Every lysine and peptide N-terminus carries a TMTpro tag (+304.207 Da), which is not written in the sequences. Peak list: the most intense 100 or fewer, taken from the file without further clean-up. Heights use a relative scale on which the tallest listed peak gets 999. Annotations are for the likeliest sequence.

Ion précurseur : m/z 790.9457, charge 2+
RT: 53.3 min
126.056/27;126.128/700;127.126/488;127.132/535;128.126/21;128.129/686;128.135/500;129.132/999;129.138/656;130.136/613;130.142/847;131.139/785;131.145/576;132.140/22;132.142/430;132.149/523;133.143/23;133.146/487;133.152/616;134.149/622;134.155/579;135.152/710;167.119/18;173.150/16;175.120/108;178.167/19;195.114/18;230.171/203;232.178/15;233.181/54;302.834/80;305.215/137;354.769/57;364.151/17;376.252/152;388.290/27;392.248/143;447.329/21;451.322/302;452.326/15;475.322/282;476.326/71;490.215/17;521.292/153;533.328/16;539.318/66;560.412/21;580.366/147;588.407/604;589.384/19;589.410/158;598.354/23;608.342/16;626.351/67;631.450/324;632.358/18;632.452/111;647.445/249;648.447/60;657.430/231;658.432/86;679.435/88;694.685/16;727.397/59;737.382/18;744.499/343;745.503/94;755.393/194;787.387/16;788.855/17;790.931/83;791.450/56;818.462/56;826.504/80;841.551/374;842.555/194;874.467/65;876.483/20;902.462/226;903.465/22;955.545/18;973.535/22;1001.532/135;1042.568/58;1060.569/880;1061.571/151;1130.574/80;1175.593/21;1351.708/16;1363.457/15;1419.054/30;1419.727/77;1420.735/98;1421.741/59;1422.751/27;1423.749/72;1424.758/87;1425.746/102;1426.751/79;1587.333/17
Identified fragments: 451.322 is y1; 580.366 is y2; 679.435 is y3; 826.504 is y4; 955.545 is y5; 392.248 is b1; 539.318 is b2; 626.351 is b3; 755.393 is b4; 902.462 is b5; 1001.532 is b6; 1130.574 is b7; 608.342 is b3-H2O; 737.382 is b4-H2O; 598.354 is a3; 727.397 is a4; 874.467 is a5; 973.535 is a6; 364.151 is int(FSE); 305.215 is intact tag; 126.128 is tag reporter; 127.126 is tag reporter; 127.132 is tag reporter; 128.126 is tag reporter; 128.129 is tag reporter; 128.135 is tag reporter; 129.132 is tag reporter; 129.138 is tag reporter; 130.136 is tag reporter; 130.142 is tag reporter; 131.139 is tag reporter; 131.145 is tag reporter; 132.140 is tag reporter; 132.142 is tag reporter; 132.149 is tag reporter; 133.143 is tag reporter; 133.146 is tag reporter; 133.152 is tag reporter; 134.149 is tag reporter; 134.155 is tag reporter; 135.152 is tag reporter; 452.326 is y1 M+1; 903.465 is b5 M+1
Matches:
#1 SFSEFVEK, probability 0.99
Modified residues: only the fixed ones; Chemical formula: C61[13C]14H115N11[15N]4O21; Monoisotopic mass: 1579.8743 Da; Mass error: +1.6 ppm; Intensity explained: 68%; Backbone bonds with an ion: 7 of 7; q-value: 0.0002; Species: Mus musculus; Precursor neutral mass: 1579.877 Da; Residues the ladder does not order: none
Probable second peptide in the scan: TDPSIMGGMIVR/2 at m/z 790.93, with 175.120 is y1; 521.292 is b2; 632.358 is y6; 818.462 is b5; 876.483 is y8; 1060.569 is y10; 1175.593 is y11

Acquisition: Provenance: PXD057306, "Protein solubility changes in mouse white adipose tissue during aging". Organism: Mus musculus. Tissue fractions run on short SDS gels, in-gel trypsin digestion, 18-plex TMT labeling, pooling, basic pH reverse phase fractionation; nano C18 90 min gradient, Q Exactive HF data-dependent HCD MS/MS. Experimental condition: run type: fraction series; material: white adipose tissue; fraction: basic pH reverse phase fraction 34. The protease here was trypsin. Mass spectrometer: Q Exactive HF. Fragmentation method: HCD.